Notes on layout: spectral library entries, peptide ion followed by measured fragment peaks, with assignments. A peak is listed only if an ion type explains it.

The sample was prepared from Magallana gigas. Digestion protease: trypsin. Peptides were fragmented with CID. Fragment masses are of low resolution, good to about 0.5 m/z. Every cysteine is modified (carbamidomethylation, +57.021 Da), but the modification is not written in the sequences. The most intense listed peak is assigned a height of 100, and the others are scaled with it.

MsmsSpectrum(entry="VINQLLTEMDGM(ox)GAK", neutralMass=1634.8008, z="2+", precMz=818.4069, msms=[
    (479.2,16.9,"y(5)"),
    (551.3,14.3,"b(5)-NH3"),
    (568.3,29.4,"b(5)"),
    (594.2,29.2,"y(6)"),
    (664.4,14.3,"b(6)-NH3"),
    (681.4,27.7,"b(6)"),
    (682.4,15.5,"b(6) M+1"),
    (712.5,27.4,"y(13) 2+"),
    (725.3,43.8,"y(7)"),
    (726.3,11.8,"y(7) M+1"),
    (764.5,10.2,"b(7)-H2O"),
    (765.5,13.5,"b(7)-NH3"),
    (782.5,20.0,"b(7)"),
    (809.2,92.2,"precursor-H2O 2+"),
    (854.3,42.4,"y(8)"),
    (855.2,12.2,"y(8) M+1"),
    (911.5,14.8,"b(8)"),
    (937.3,15.6,"y(9)-H2O"),
    (938.4,11.7,"y(9)-H2O M+1"),
    (955.3,100.0,"y(9)"),
    (956.3,30.9,"y(9) M+1"),
    (1042.4,10.9,"b(9)"),
    (1068.3,73.6,"y(10)"),
    (1069.4,34.3,"y(10) M+1"),
    (1157.5,12.4,"b(10)"),
    (1181.4,19.5,"y(11)"),
    (1182.4,10.9,"y(11) M+1"),
    (1344.5,10.5,"b(12)-NH3"),
    (1361.6,10.4,"b(12)"),
    (1489.6,10.9,"b(14)"),
    (1490.6,11.2,"b(14) M+1")
])
Reliability: 99%